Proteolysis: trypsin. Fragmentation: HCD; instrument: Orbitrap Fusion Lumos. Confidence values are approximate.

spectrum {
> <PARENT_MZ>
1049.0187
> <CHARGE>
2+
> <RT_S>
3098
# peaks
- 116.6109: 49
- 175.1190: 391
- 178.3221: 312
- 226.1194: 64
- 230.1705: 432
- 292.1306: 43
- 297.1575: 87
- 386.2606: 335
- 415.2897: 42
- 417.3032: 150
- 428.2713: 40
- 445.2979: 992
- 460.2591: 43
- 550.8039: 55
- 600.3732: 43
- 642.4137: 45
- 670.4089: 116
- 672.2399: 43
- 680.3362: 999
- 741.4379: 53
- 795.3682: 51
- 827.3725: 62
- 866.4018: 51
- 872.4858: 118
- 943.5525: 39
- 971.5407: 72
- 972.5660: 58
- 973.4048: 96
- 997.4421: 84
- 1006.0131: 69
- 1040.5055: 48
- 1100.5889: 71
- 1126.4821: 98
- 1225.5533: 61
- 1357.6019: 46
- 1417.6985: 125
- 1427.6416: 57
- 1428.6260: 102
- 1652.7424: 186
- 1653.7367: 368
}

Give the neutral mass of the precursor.
Evaluating 2 × (m/z − 1.00728) gives 2096.023 Da.

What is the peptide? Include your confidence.
SK[+229.1629]PGAAMVEMADGYAVDR
Probability: 99%

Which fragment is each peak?
y6 at 680.34, b2 at 445.30, cleaved tag at 230.17, y1 at 175.12, y16 isotope at 1653.74, y16 at 1652.74, a2 at 417.30, b12 at 1417.70, b7 at 872.49, b5 at 670.41, y10 at 1126.48, int PGAA at 297.16, y9 at 997.44, b9 at 1100.59, int PGA at 226.12, y11 at 1225.55, y13 at 1427.64, b9(2+) at 550.80, b6 at 741.44, y8 at 866.40, y7 at 795.37, p-17(2+) at 1040.51, a5 at 642.41, int GYA at 292.13, b2-17 at 428.27

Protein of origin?
Heterogeneous nuclear ribonucleoprotein L (HNRNPL, P14866), residues 417 to 434.